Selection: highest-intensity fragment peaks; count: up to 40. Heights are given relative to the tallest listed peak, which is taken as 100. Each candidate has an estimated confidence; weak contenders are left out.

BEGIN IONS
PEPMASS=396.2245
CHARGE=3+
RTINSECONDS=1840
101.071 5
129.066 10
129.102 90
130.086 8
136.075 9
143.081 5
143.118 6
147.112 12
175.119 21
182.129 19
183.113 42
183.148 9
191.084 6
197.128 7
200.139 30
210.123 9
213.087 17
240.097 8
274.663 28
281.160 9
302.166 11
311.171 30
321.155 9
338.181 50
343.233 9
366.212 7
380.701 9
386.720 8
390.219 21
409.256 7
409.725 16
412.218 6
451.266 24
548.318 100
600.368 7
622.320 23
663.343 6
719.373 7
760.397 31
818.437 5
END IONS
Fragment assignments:
  101.071 a1
  136.075 imm Y
  175.119 y1
  200.139 a2
  210.123 b2-H2O
  213.087 int PD
  274.663 y4^2
  281.160 b3-H2O
  311.171 b6-H2O^2
  321.155 y2-NH3
  338.181 y2
  380.701 y6^2
  390.219 p-H2O^3
  409.256 b4-H2O
  412.218 int AKPD
  451.266 y3
  548.318 y4
  622.320 b6-NH3
  663.343 y5
  719.373 b7-NH3
  760.397 y6
Best hit: QVAKPDPIYR [99%]
Calculated mass: 1185.6506 Da; Precursor mass error: +0.9 ppm; Matched intensity: 61%; Protein: Small ribosomal subunit protein uS7c (rps7, P06360); Location: 10-19; Species: Marchantia polymorpha; Measured neutral mass: 1185.652 Da; Order taken from the database: Q1-K4

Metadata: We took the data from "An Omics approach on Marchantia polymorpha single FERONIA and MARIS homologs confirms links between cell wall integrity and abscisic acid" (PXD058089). Source species: Marchantia polymorpha. Sample details: run type: fraction series; material: thallus with rhizoids; pooled conditions: Tak-1, Tak-2, Mpfer-1, Mpmri-1; extract: strong cation exchange fractionation; fraction: SCX fraction 7. Proteins were cut into peptides with trypsin. The instrument was Q Exactive Plus, and the fragmentation method was HCD.